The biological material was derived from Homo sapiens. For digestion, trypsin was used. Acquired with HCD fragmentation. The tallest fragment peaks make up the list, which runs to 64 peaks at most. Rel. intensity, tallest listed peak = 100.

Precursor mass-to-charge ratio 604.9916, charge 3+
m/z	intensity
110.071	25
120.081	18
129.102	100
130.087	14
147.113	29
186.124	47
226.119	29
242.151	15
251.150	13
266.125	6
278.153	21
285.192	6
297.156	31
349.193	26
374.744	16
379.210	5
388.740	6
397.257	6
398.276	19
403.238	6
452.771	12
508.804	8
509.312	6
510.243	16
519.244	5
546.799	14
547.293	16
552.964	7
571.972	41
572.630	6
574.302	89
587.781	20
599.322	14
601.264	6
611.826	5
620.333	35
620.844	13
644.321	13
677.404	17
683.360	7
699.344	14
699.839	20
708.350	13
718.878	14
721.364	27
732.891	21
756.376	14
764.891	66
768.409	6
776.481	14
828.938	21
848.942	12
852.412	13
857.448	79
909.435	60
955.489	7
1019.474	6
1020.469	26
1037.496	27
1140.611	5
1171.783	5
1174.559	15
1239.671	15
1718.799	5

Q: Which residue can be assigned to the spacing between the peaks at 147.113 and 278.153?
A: For a gap of 131.040, the match is methionine (M), with residue mass 131.040.

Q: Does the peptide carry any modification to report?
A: No, none.

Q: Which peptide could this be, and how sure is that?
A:
1. VGKLQLHQGMFPQAMK - confident, 99%

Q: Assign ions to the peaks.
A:
110.07  imm. H
120.08  imm. F
129.10  a2
130.09  y1-NH3
147.11  y1
186.12  int. GK
226.12  int. PQ
242.15  int. LQ
251.15  int. LH
266.13  int. HQ
278.15  y2
285.19  b3
297.16  int. PQA
349.19  y3
379.21  int. QLH
388.74  b7++
398.28  b4
452.77  b8++
509.31  b5-NH3
519.24  y9++
546.80  b10++
552.96  y14+++
571.97  y15+++
574.30  y5
587.78  y10++
599.32  prec-NH3+++
611.83  b11-NH3++
620.33  b11++
644.32  y11++
699.84  y12-NH3++
708.35  y12++
721.36  y6
732.89  b13++
756.38  y13-NH3++
764.89  y13++
768.41  b14++
776.48  b7
828.94  y14++
848.94  y15-NH3++
852.41  y7
857.45  y15++
909.44  y8
1020.47  y9-NH3
1037.50  y9
1174.56  y10
1239.67  b11